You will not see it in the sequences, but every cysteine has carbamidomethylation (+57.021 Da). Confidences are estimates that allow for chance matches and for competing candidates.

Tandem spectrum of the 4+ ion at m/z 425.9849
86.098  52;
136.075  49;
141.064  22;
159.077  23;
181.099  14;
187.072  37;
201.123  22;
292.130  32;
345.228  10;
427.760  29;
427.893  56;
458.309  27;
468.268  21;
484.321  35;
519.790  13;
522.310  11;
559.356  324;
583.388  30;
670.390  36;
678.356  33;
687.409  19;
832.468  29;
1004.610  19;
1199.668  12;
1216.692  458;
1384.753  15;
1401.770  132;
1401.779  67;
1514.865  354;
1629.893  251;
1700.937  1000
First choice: ADIGQPDRHQVIVPR
Posterior probability: 0.99
Mods: none
Molecular formula: C73H121N25O22
Calculated monoisotopic mass: 1699.9118 Da
Precursor error: -0.8 ppm
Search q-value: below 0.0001
Fragment assignments:
* 1216.692 = y10
* 1514.865 = y13
* 1629.893 = y14
* 1401.770 = y12
* 86.098 = L/I immonium
* 187.072 = b2
* 484.321 = y4
* 583.388 = y5
* 159.077 = a2
* 1004.610 = y8
* 1384.753 = y12-NH3
* 1199.668 = y10-NH3

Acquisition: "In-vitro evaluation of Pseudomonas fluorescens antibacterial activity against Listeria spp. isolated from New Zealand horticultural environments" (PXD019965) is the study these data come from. The biological material was derived from Pseudomonas fluorescens. Conditions of this sample: material: cells; medium: BHI broth; time: 24 h growth; extract: whole-cell lysate, tryptic digest. Protein digestion was performed with trypsin. These spectra were measured on TripleTOF 6600.